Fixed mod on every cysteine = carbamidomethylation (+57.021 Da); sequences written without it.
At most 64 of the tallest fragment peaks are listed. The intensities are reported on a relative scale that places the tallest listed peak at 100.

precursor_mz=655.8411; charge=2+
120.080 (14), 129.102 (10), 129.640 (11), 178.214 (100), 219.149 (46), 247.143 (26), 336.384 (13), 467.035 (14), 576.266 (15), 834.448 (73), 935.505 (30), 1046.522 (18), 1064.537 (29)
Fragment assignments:
* 120.080 = imm. F
* 129.102 = y1-H2O
* 219.149 = a2
* 247.143 = b2
* 834.448 = y6
* 935.505 = y7
* 1046.522 = y8-H2O
* 1064.537 = y8
Proposed peptide: FVETPGQK(gg)YK
Assignment confidence: 90%
Modifications: a diglycine remnant of ubiquitin on K8
Formula: C60H91N15O18
Calculated mass: 1309.6667 Da
Explained intensity: 62%
Cleavages seen: 3 of 9
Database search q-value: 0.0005
Source protein: Lupus La protein (SSB, P05455)
Protein positions: 167-176
Organism: Homo sapiens
Stretches of unproven order: F1-V2, P5-K10

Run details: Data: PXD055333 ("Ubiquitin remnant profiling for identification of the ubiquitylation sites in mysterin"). This one is from Homo sapiens. Sample details: strain: HEK293T; material: cells; genotype: mysterin wild type overexpression; extract: K-ε-GG ubiquitin remnant peptide enrichment. The digestion used trypsin. Tandem mass spectra were obtained on Orbitrap Fusion Lumos by means of HCD fragmentation.